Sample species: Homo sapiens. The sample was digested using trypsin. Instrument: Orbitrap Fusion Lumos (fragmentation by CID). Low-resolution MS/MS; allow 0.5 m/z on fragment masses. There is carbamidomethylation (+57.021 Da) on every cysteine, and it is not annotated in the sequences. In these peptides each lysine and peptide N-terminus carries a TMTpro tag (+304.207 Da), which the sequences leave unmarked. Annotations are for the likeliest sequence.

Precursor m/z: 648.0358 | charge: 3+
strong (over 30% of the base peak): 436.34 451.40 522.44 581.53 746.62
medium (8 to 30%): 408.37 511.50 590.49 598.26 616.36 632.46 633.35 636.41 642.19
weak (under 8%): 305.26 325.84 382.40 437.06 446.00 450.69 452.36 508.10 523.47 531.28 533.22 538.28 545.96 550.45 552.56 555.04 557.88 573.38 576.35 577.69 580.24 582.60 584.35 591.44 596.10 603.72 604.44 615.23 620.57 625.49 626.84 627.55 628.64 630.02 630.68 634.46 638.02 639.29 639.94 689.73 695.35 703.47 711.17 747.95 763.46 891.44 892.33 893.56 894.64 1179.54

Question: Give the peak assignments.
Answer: 451.40 -> y1, 452.36 -> y1 M+1, 511.50 -> b6^2, 522.44 -> y2, 523.47 -> y2 M+1, 581.53 -> b8-H2O^2, 590.49 -> b8^2, 616.36 -> b3-NH3, 632.46 -> y3-H2O, 633.35 -> b3, 634.46 -> b3 M+1, 642.19 -> precursor-H2O^3, 746.62 -> b11^2, 763.46 -> y4, 1179.54 -> b8

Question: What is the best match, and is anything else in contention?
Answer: TVQEQMSALQAK 0.99

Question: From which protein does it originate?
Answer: Kinesin-like protein KIF15 (KIF15, Q9NS87), residues 721 to 732.

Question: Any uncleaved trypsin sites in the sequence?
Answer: It has none.

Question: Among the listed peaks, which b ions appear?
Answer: b3, b6, b8 and b11.